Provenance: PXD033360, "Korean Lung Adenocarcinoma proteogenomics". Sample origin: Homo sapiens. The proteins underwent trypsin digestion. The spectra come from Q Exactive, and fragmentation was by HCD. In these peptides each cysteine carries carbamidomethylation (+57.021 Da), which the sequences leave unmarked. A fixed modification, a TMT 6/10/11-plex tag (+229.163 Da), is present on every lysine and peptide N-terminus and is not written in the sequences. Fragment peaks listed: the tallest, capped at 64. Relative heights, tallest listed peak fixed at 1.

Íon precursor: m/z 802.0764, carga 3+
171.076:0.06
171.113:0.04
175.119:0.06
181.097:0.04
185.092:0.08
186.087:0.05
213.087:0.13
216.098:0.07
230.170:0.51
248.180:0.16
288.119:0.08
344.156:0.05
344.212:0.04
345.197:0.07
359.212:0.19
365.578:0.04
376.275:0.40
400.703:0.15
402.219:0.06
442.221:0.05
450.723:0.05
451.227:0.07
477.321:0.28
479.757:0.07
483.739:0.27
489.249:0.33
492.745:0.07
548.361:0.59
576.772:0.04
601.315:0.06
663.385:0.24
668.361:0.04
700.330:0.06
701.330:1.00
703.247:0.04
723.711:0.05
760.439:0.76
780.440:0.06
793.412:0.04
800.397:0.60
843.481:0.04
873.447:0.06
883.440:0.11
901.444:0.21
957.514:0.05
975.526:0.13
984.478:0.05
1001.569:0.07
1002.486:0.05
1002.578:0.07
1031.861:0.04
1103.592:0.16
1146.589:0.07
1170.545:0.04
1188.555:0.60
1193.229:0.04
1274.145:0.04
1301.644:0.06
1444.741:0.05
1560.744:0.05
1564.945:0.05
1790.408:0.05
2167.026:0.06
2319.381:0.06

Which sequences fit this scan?
DGSPDVTTADIGANTPDATK [99%]

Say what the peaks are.
171.113 = internal IG, 185.092 = internal SP, 186.087 = internal AN, 213.087 = internal PD, 216.098 = internal NT, 230.170 = tag ion, 288.119 = internal TAD, 344.156 = internal GANT, 345.197 = b(1), 376.275 = y(1), 402.219 = b(2), 477.321 = y(2), 479.757 = y(7)-NH3(2+), 489.249 = b(3), 548.361 = y(3), 663.385 = y(4), 701.330 = b(5), 760.439 = y(5), 800.397 = b(6), 843.481 = y(6)-H2O, 873.447 = a(7), 883.440 = b(7)-H2O, 901.444 = b(7), 957.514 = y(7)-H2O, 975.526 = y(7), 984.478 = b(8)-H2O, 1002.486 = b(8), 1103.592 = y(9), 1170.545 = b(10)-H2O, 1188.555 = b(10), 1301.644 = b(11)

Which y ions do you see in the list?
y1, y2, y3, y4, y5, y7 and y9.

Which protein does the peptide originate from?
N-acetylmuramoyl-L-alanine amidase (PGLYRP2, Q96PD5), residues 175 to 194.

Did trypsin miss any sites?
No.

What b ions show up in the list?
b1, b2, b3, b5, b6, b7, b8, b10 and b11.